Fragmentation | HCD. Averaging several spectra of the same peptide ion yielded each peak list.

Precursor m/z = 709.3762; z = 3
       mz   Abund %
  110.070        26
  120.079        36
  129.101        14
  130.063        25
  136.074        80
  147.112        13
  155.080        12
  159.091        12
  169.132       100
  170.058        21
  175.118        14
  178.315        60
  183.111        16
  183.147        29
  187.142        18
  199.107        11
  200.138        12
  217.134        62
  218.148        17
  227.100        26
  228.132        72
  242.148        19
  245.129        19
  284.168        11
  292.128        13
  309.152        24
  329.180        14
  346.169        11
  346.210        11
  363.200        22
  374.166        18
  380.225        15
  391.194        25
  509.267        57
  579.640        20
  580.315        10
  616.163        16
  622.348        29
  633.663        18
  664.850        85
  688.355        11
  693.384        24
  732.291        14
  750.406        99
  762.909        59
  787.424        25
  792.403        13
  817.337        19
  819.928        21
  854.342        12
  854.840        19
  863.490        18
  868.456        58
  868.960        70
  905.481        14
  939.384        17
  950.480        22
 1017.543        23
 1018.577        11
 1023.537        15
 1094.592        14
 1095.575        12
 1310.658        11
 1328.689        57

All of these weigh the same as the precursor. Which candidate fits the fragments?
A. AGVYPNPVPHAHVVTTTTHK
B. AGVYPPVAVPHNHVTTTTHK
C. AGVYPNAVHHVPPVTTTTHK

The answer is A. Totals of matched b and y ions: 13 for A, 8 for B and 9 for C.

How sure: 99%
Fragment assignments:
m/z 664.850: y12 2+
m/z 136.074: Imm-Y
m/z 228.132: b3
m/z 868.960: y16 2+ isotope
m/z 762.909: y14 2+
m/z 868.456: y16 2+
m/z 1328.689: y12
m/z 110.070: Imm-H
m/z 391.194: b4
m/z 787.424: y7
m/z 309.152: int. PNP
m/z 363.200: a4
m/z 819.928: y15 2+
m/z 633.663: y17 3+
m/z 1023.537: y9
m/z 129.101: y1-H2O
m/z 1094.592: y10
m/z 147.112: y1
m/z 200.138: a3
m/z 688.355: y6
m/z 284.168: y2